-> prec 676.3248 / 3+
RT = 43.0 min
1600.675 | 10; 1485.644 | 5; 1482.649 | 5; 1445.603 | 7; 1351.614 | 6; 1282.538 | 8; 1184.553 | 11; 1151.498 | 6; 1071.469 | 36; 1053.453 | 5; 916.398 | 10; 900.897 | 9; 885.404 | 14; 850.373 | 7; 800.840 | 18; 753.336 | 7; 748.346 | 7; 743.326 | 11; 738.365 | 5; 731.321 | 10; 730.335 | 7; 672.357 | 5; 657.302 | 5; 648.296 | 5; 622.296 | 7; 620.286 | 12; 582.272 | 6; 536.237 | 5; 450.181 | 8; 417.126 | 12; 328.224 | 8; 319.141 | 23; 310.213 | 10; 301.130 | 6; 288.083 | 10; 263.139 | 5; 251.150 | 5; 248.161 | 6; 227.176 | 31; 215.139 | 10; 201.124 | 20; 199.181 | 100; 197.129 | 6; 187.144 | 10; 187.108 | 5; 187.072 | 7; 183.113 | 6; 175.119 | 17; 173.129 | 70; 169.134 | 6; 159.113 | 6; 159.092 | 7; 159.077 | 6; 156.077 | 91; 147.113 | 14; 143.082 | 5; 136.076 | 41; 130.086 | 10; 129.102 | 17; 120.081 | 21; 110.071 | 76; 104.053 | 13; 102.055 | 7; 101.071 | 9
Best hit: IITVDGDEIGEHQGLMYH
Estimated confidence: 0.99
Modified residues: none | Monoisotopic mass: 2025.9466 Da | Error: +2.9 ppm | Backbone bonds with an ion: 13 of 17 | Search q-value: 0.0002 | Cleavage: one end was not made by the enzyme | Residues the ladder does not order: G6-D7, G10-E11, G14-L15
Annotated peaks:
- 156.077: y1
- 319.141: y2
- 450.181: y3
- 620.286: y5
- 748.346: y6
- 885.404: y7
- 1071.469: y9
- 536.237: y9^2
- 1184.553: y10
- 657.302: y11^2
- 1485.644: y13
- 743.326: y13^2
- 1600.675: y14
- 800.840: y14^2
- 850.373: y15^2
- 900.897: y16^2
- 227.176: b2
- 328.224: b3
- 301.130: y2-18
- 731.321: y6-17
- 1053.453: y9-18
- 648.296: y11-18^2
- 310.213: b3-18
- 199.181: a2
- 159.077: internal GE-28
- 173.129: internal TV-28
- 183.113: internal TV-18
- 187.072: internal GE
- 187.144: internal IT-28
- 197.129: internal IT-18
- 201.124: internal TV
- 215.139: internal IT
- 288.083: internal DGD
- 417.126: internal DGDE
- 101.071: immonium Q
- 102.055: immonium E
- 104.053: immonium M
- 110.071: immonium H
- 136.076: immonium Y

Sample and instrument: Digested with trypsin. Fragmented using HCD.